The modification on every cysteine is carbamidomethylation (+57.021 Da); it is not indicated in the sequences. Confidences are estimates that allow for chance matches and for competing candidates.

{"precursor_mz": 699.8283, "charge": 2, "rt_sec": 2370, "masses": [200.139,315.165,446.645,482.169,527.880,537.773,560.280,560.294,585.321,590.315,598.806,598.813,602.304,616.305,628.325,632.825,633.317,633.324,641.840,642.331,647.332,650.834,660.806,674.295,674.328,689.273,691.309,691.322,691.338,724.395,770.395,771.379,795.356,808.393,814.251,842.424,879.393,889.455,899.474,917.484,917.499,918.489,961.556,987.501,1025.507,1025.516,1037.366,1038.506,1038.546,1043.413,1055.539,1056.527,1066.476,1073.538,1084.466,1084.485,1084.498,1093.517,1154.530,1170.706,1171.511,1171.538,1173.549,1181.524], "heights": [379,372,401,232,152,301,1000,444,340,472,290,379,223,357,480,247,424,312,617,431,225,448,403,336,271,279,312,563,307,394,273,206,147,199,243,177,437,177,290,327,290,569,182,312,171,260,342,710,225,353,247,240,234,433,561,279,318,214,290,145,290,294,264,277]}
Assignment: NLSS(+79.97)PFIFHEK (prob. 99%)
Mods: phosphorylation on S4
Chemical formula: C62H92N15O20P
Precursor error: +2.8 ppm
Protein: Cationic amino acid transporter 2 (SLC7A2, P52569)
Organism: Homo sapiens
Measured neutral mass: 1397.642 Da
Ions assigned:
a2	200.14
b3	315.17
b4	482.17
y4	560.28
prec-H3PO4^2	650.83
prec-NH3^2	691.31
internal PFIFHE	771.38
y7-H2O	899.47
y7	917.48
b9-H3PO4	1025.52
y8-H2O	1066.48
y9-H3PO4	1073.54
y8	1084.49
y9	1171.51

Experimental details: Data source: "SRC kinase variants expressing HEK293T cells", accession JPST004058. The material is from Homo sapiens. Conditions of this sample: strain: HEK293T; material: cell lysate; extract: TiO2 phosphopeptide enrichment; genotype: GFP only (control). The proteins underwent trypsin digestion.